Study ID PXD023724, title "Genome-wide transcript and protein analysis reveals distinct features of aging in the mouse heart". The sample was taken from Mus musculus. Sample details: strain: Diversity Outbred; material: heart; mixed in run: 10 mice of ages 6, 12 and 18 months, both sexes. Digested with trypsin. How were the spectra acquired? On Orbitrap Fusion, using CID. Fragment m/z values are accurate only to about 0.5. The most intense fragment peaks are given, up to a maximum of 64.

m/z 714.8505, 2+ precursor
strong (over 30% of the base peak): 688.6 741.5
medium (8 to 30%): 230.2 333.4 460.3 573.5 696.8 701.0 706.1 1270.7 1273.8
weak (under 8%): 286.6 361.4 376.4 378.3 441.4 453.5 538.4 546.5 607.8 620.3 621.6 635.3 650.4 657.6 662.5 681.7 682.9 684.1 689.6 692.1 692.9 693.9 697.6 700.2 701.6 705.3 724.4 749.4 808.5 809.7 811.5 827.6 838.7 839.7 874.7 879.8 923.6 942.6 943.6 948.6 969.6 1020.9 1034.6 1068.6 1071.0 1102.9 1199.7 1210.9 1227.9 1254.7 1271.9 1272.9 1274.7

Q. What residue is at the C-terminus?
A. It is arginine (R).

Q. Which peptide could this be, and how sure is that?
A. [+229.1629]-MVLDWC[+57.0215]YGR
Confidence in the match: 99%

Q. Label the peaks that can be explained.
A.
333.4  a1
361.4  b1
378.3  y3-17
460.3  b2
538.4  y4-17
573.5  b3
688.6  b4
689.6  b4+i
706.1  parent-18^2
724.4  y5-17
741.5  y5
874.7  b5
969.6  y7
1034.6  b6
1068.6  y8
1254.7  b8